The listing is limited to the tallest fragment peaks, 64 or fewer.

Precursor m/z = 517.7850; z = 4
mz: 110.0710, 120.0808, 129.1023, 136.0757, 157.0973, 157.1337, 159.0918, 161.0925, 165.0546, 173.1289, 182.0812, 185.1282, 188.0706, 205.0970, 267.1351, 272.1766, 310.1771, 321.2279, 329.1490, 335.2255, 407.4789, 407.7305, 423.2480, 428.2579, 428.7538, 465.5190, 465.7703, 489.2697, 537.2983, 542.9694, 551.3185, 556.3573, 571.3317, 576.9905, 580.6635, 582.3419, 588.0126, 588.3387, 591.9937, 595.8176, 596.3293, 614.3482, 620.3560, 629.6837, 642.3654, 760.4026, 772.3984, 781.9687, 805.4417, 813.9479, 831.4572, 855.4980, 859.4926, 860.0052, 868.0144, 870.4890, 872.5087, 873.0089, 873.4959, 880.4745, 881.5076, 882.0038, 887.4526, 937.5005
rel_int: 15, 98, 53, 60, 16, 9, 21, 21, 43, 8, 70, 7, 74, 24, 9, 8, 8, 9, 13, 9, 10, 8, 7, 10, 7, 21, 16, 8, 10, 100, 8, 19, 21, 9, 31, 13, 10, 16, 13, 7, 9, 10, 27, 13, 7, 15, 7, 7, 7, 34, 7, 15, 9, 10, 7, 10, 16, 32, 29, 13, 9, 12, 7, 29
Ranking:
* AIRSKIADGSVKREDIFY (high, 90%)
PTMs: none; Chemical formula: C92H150N26O28; Theoretical neutral mass: 2067.1113 Da; Error: -0.2 ppm; Bonds covered: 8 of 17; Observed mass: 2067.111 Da
Ions assigned:
- imm F, 120.0808
- imm Y, 136.0757
- a2, 157.1337
- y1, 182.0812
- b2, 185.1282
- y2, 329.1490
- b6^2+, 335.2255
- b4, 428.2579
- b15^3+, 542.9694
- b5, 556.3573
- b16^3+, 580.6635
- b17^3+, 629.6837
- b15-NH3^2+, 805.4417
- b15^2+, 813.9479
- b8, 855.4980
- b16^2+, 870.4890

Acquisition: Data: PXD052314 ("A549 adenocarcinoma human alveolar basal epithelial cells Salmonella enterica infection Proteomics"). Species in the dataset: Escherichia coli and Homo sapiens. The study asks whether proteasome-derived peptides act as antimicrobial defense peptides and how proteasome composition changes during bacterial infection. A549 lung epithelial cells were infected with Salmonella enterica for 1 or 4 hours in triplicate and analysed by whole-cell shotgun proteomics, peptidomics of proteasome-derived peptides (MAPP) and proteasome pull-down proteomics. Sample conditions: strain: A549; material: cells. The peptides went into the measurement without being digested by a protease. Measured on Orbitrap Exploris 480 (HCD).